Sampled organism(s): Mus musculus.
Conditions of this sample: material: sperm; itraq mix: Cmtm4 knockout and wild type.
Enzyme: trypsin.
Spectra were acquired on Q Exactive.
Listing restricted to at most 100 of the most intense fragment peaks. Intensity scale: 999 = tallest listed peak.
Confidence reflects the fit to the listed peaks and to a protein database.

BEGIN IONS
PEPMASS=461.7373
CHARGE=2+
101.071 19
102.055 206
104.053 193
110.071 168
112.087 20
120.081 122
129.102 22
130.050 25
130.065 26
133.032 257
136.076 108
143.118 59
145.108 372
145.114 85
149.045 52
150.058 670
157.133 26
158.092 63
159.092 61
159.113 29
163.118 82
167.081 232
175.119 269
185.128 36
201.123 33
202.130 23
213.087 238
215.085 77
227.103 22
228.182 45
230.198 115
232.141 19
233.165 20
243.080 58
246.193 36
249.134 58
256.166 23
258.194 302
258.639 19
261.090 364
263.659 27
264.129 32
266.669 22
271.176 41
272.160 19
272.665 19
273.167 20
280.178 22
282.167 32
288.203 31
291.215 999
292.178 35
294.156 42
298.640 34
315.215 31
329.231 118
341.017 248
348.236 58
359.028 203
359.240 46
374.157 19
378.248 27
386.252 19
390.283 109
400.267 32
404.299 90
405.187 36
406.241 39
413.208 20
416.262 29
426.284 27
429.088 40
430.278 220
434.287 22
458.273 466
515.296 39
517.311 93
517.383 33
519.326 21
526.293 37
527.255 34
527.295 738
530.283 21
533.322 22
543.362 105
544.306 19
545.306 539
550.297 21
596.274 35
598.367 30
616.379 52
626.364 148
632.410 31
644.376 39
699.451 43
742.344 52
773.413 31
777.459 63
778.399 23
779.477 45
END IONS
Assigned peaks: 150.06 [y1]; 258.19 [b1]; 329.23 [b2]; 458.27 [b3]; 545.31 [b4]; 644.38 [b5]; 773.41 [b6]; 261.09 [y2-H2O]; 527.30 [b4-H2O]; 626.36 [b5-H2O]; 230.20 [a1]; 430.28 [a3]; 517.31 [a4]; 616.38 [a5]; 102.06 [imm. E]; 104.05 [imm. M]; 145.11 [tag ion]
Best match: (+144.10)-IAESVEM
How sure: very likely, 95%
Formula: C36[13C]3H67N8[15N]O14S | Theoretical neutral mass: 921.4599 Da | Precursor mass error: +0.1 ppm | Bonds covered: 6 of 6 | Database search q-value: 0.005 | Protein's organism: Mus musculus | Neutral mass: 921.460 Da | Specificity: one end was not made by the enzyme